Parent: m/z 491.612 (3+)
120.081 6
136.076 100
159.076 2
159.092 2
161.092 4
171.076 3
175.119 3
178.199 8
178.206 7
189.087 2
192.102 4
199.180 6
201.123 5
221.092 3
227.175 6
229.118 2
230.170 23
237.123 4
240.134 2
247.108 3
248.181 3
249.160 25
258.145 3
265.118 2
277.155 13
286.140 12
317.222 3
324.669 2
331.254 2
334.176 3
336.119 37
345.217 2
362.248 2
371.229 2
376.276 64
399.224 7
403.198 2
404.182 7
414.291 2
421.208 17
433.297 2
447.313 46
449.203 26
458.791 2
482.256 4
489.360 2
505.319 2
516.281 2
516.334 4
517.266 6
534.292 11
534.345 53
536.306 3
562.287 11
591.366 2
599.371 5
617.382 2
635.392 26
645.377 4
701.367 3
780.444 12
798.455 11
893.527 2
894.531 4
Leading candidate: IYGDIIYTSAK(+229.16) (confidence 99%)
Calculated mass: 1471.8125 Da
Intensity explained: 84%
Cleavages seen: 9 of 10
Protein match: Succinate-semialdehyde dehydrogenase, mitochondrial (Aldh5a1, Q8BWF0)
Location: 162-172
Taxon: Mus musculus
Neutral mass: 1471.814 Da
Residues the ladder does not order: I1-Y2
Fragment matches:
120.081 6 ?
136.076 100 Imm-Y
159.076 2 internal SA
159.092 2 ?
161.092 4 internal TS-CO
171.076 3 internal TS-H2O
175.119 3 ?
178.199 8 ?
178.206 7 ?
189.087 2 internal TS
192.102 4 ?
199.180 6 internal II-CO
201.123 5 internal DI-CO
221.092 3 internal YG
227.175 6 internal II
229.118 2 internal DI
230.170 23 cleaved tag
237.123 4 internal YT-CO
240.134 2 ?
247.108 3 internal YT-H2O
248.181 3 ?
249.160 25 a2
258.145 3 ?
265.118 2 internal YT
277.155 13 b2
286.140 12 internal GDI
317.222 3 ?
324.669 2 ?
331.254 2 ?
334.176 3 b3
336.119 37 internal YGD
345.217 2 ?
362.248 2 ?
371.229 2 ?
376.276 64 y1
399.224 7 internal GDII
403.198 2 ?
404.182 7 ?
414.291 2 ?
421.208 17 a4
433.297 2 ?
447.313 46 y2
449.203 26 b4
458.791 2 ?
482.256 4 ?
489.360 2 ?
505.319 2 ?
516.281 2 ?
516.334 4 y3-H2O
517.266 6 ?
534.292 11 a5
534.345 53 y3
536.306 3 ?
562.287 11 b5
591.366 2 ?
599.371 5 ?
617.382 2 y4-H2O
635.392 26 y4
645.377 4 ?
701.367 3 ?
780.444 12 y5-H2O
798.455 11 y5
893.527 2 y6-H2O
894.531 4 ?

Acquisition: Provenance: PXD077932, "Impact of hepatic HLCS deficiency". Sample: Mus musculus. Experimental condition: run type: fraction series; material: liver; genotype: Hlcs floxed; time: 24 h fasted; tmt mix: eGFP-injected control and iCre-injected Hlcs liver knockout; fraction: 1. Enzymatic digestion was performed using trypsin. The instrument was Orbitrap Fusion Lumos, and the fragmentation method was HCD.